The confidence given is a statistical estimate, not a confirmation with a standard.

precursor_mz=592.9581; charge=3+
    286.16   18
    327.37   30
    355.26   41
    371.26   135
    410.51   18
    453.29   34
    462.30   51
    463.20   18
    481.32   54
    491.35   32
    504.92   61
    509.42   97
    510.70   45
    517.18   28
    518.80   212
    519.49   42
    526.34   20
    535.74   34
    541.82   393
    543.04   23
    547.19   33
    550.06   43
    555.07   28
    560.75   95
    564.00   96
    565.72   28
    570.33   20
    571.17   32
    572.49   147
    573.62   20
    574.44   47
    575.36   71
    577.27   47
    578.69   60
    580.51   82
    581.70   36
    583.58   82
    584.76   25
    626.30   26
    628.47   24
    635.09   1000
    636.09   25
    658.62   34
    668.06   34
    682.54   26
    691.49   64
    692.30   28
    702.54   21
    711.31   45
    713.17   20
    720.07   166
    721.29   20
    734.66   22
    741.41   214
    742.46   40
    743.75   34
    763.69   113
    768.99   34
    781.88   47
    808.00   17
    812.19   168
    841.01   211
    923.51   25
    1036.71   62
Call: QNKAEGLGM[Carbamidomethyl]VTEEGTR [0.35]
Ion assignments: 371.26: b3; 462.30: y4; 463.20: y4 isotope; 518.80: y9++; 575.36: y10++; 628.47: b6; 741.41: b7; 742.46: b7 isotope

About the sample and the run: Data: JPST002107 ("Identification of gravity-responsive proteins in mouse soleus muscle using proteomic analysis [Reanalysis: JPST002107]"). Sampled organism(s): Mus musculus. Proteins were cut into peptides with trypsin. Instrument = LTQ Orbitrap Elite; fragmentation = CID. Fragment masses are of low resolution, good to about 0.5 m/z.